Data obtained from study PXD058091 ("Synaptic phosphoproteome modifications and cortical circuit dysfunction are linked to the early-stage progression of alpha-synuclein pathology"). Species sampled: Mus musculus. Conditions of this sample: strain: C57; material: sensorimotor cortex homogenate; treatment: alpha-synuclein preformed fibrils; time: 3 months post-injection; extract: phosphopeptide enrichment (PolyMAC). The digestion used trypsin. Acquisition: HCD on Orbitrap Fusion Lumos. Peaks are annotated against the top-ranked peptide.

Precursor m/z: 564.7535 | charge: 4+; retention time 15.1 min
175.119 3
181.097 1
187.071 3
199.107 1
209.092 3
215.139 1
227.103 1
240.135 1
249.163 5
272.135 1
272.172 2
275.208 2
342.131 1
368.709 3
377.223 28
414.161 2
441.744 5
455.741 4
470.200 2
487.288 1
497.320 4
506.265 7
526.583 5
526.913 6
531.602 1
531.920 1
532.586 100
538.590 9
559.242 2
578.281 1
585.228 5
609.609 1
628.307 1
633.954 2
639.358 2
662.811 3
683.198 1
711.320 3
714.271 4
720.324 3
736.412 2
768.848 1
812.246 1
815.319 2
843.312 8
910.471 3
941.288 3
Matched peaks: y1 at 175.12; y2 at 272.17; y4 at 497.32; y4(2+) at 249.16; y9 at 910.47; y9(2+) at 455.74; b2 at 227.10; b2-H2O at 209.09; a2 at 199.11
Candidate peptides:
1) EPGEEADKPS[Phospho]PEPGSGDPKPR: 0.90
Molecular formula: C91H143N26O39P | Monoisotopic mass: 2254.9743 Da | Precursor error: +4.7 ppm | Matched intensity: 10% | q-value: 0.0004 | Protein match: Opioid growth factor receptor-like protein 1 (Ogfrl1, Q8VE52) | Precursor neutral mass: 2254.985 Da